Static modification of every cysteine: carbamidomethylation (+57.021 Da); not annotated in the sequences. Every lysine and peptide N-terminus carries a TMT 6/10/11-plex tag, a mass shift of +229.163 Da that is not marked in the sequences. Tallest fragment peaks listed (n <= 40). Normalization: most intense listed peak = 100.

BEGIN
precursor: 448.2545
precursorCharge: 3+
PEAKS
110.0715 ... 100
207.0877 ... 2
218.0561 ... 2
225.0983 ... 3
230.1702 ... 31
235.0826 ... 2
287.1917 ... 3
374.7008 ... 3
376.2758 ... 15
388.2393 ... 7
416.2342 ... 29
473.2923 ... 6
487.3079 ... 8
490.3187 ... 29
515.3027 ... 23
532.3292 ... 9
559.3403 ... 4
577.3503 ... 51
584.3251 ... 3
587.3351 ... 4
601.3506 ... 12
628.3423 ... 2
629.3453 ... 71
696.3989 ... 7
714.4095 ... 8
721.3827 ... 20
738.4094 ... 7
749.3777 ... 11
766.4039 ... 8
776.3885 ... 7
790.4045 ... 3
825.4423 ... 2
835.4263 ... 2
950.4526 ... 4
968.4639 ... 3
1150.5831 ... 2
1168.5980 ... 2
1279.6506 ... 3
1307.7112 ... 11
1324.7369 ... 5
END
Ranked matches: {"GEVNHSNK": 0.99}
PTMs: only the fixed ones
Formula: C51[13C]8H97N15[15N]2O18
Calculated monoisotopic mass: 1341.7407 Da
Backbone bonds with an ion: 7 of 7
Source protein: Clumping factor B (clfB, Q99R07)
Organism: Staphylococcus aureus
Stretches of unproven order: none
Fragment matches: 110.0715 -> imm H, 207.0877 -> internal-HS-H2O, 225.0983 -> internal-HS, 230.1702 -> whole tag, 287.1917 -> b1+, 374.7008 -> b5-H2O++, 376.2758 -> y1+, 388.2393 -> a2+, 416.2342 -> b2+, 473.2923 -> y2-NH3+, 487.3079 -> a3+, 490.3187 -> y2+, 515.3027 -> b3+, 559.3403 -> y3-H2O+, 577.3503 -> y3+, 601.3506 -> a4+, 629.3453 -> b4+, 696.3989 -> y4-H2O+, 714.4095 -> y4+, 738.4094 -> a5+, 749.3777 -> b5-NH3+, 766.4039 -> b5+, 835.4263 -> b6-H2O+, 950.4526 -> b7-NH3+

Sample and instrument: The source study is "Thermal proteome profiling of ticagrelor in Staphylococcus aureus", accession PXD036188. This sample is of Staphylococcus aureus origin. Sample conditions: tmt mix: ticagrelor doses and temperatures (2D thermal proteome profiling). Proteins were digested with trypsin. Instrument used: Q Exactive.